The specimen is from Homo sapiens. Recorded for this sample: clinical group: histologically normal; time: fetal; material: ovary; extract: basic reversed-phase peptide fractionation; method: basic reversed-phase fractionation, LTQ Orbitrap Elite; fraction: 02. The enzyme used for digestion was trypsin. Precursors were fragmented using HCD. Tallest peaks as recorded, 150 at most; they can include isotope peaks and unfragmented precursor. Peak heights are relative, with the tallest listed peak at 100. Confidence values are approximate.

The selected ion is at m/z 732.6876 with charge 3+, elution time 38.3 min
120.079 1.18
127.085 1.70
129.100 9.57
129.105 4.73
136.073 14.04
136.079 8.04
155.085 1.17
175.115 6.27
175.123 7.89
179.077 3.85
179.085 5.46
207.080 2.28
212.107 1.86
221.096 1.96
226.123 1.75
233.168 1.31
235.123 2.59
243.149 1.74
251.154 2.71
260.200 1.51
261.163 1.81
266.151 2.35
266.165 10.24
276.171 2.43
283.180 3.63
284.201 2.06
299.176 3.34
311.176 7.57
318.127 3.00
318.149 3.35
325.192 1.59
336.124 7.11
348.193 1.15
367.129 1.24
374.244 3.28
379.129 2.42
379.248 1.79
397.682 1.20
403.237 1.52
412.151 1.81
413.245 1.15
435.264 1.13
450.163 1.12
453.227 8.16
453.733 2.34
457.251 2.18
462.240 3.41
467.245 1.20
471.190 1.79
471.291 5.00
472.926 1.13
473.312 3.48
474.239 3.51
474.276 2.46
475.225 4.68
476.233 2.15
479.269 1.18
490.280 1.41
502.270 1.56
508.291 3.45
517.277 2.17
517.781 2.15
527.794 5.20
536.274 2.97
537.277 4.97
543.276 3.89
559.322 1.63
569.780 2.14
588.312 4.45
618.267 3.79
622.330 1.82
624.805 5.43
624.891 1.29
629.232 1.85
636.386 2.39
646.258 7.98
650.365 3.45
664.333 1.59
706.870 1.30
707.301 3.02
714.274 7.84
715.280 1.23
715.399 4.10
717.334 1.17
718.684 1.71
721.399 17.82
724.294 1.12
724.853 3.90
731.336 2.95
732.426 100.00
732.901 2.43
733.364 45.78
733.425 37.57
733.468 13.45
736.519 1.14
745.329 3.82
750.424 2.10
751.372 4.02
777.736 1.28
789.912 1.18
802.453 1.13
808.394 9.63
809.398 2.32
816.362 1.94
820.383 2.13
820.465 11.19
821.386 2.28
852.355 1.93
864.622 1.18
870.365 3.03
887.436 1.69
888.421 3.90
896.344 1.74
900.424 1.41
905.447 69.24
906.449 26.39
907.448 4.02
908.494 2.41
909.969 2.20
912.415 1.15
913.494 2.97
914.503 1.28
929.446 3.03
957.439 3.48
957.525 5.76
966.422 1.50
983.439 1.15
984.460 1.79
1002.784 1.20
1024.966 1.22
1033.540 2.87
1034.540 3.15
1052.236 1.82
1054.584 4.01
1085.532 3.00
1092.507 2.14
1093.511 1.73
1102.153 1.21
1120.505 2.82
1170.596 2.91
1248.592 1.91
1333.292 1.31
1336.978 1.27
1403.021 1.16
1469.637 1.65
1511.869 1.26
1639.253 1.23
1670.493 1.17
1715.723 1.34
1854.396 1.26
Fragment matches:
y4: 475.225
y5 +L: 588.312
y6 +Y: 751.372
y7 +G: 808.394
y8 +P: 905.447
y8++: 453.227
y9 +K: 1033.540
y9++: 517.277
y10 +H: 1170.596
y12++ +EI: 706.870
b3 +(carb)-YGD: 379.129
y8-H2O: 887.436
y8-NH3: 888.421
b7-NH3: 896.344
int. YLA: 348.193
int. IHK: 379.248
int. GDYN: 450.163
int. KEIH: 508.291
Imm-Y: 136.073
y8++ M+1: 453.733
y4 M+1: 476.233
y9++ M+1: 517.781
y7 M+1: 809.398
y8 M+1: 906.449
y8 M+2: 907.448
y9 M+1: 1034.540
Putative peptide: (carb)-YGDYNKEIHKPGYLANDR
Estimated confidence: very high
PTMs: carbamylation on the N-terminus | Error: +0.6 ppm | Bonds covered: 9 of 17 | Protein match: Radixin (RDX, P35241) | Residues: 134-151 | Species: Homo sapiens | Neutral mass: 2195.041 Da | Order not shown by the fragments: Y1-D3, Y4-K6, E7-I8, A15-R18